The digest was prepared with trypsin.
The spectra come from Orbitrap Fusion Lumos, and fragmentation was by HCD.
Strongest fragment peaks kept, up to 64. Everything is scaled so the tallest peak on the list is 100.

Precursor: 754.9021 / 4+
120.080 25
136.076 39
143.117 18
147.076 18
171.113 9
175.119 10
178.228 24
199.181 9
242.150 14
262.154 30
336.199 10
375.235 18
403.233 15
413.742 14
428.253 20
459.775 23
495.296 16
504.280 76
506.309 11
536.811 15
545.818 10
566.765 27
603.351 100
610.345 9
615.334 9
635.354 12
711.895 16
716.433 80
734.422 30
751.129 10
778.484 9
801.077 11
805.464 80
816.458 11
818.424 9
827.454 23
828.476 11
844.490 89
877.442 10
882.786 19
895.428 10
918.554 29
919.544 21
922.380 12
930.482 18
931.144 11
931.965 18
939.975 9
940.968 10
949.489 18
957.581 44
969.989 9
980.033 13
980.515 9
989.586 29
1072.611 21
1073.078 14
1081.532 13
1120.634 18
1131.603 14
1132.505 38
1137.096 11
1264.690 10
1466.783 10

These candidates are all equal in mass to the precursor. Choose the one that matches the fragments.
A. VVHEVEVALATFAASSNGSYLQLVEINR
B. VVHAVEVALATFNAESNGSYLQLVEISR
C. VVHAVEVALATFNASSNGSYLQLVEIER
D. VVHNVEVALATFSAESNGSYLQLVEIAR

B fits best.

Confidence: confident
Fragment matches:
immonium F 120.080
immonium Y 136.076
internal AV-CO 143.117
internal AV 171.113
y1 175.119
internal LQ 242.150
y2 262.154
b3 336.199
y3 375.235
b8 2+ 403.233
y7-H2O 2+ 413.742
b9 2+ 459.775
b10 2+ 495.296
y4 504.280
b5 506.309
b11-H2O 2+ 536.811
b11 2+ 545.818
y5 603.351
b12-H2O 2+ 610.345
b6 635.354
b14 2+ 711.895
y6 716.433
b7 734.422
b8 805.464
y7-NH3 827.454
y7 844.490
b9 918.554
b19-H2O 2+ 939.975
y8 957.581
b10 989.586
b11-H2O 1072.611
y9 1120.634
y11 1264.690